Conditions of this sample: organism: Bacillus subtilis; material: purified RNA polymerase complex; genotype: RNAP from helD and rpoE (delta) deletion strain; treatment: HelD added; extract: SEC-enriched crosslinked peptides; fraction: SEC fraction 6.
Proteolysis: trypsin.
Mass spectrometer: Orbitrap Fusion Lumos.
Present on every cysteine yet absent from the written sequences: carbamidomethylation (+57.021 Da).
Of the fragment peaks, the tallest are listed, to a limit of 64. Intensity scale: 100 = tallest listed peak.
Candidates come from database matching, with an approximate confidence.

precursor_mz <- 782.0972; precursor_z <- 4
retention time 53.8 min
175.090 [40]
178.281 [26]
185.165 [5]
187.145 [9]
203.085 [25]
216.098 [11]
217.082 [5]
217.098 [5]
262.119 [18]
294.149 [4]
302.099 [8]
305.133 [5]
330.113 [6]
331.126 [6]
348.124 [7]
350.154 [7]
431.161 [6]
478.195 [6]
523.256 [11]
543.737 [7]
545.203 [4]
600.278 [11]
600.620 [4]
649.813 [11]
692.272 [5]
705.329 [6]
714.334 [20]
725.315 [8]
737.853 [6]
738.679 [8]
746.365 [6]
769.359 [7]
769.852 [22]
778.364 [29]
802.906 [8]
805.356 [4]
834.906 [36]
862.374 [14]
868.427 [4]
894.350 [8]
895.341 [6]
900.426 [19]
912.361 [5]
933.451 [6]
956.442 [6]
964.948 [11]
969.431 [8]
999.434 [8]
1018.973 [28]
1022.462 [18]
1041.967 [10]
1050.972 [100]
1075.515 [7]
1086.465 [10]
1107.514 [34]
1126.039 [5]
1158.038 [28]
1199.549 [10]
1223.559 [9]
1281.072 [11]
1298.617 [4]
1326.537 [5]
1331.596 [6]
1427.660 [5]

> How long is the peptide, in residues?
27 residues.

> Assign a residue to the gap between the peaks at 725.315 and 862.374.
The interval measures 137.059 and matches histidine (H), residue mass 137.059.

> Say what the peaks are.
y2	294.15
y4	523.26
y6	725.32
y7	862.37
y8	999.43
y9	1086.47
y9 2+	543.74
y10	1199.55
y10 2+	600.28
y11	1298.62
y11 2+	649.81
y12	1427.66
y12 2+	714.33
y13 2+	778.36
y14 2+	834.91
y15 2+	900.43
y15 3+	600.62
y16 2+	964.95
y17 2+	1022.46
y18 2+	1050.97
y19 2+	1107.51
y19 3+	738.68
y20 2+	1158.04
y21 2+	1223.56
y22 2+	1281.07
y23 2+	1331.60
b2	203.09
b3	350.15
b8	912.36
b12	1326.54
y12-H2O 2+	705.33
y13-CH4SO 2+	746.37
y13-H2O 2+	769.36
y13-NH3 2+	769.85
y14-CH4SO 2+	802.91
y15-CH4SO 2+	868.43
y16-NH3 2+	956.44
y18-CH4SO 2+	1018.97
y18-H2O 2+	1041.97
y19-CH4SO 2+	1075.52
y20-CH4SO 2+	1126.04
b8-H2O	894.35
b8-NH3	895.34
a2	175.09
int. NT	216.10
int. TD	217.08
int. FN	262.12
int. GDE	302.10
int. TDM-H2O	330.11
int. NTD	331.13
int. TDM	348.12
int. FNTD	478.20

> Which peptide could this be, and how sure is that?
AMFNTDMTIGDEMLQEVLSHHSDTQM(+15.99)K (prob. 0.99)

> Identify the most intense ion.
m/z 1050.972 is labelled y18 2+, which refers to the last 18 residues (GDEMLQEVLSHHSDTQMK), charge 2+.

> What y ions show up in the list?
y2, y4, y6, y7, y8, y9, y10, y11, y12, y13, y14, y15, y16, y17, y18, y19, y20, y21, y22 and y23.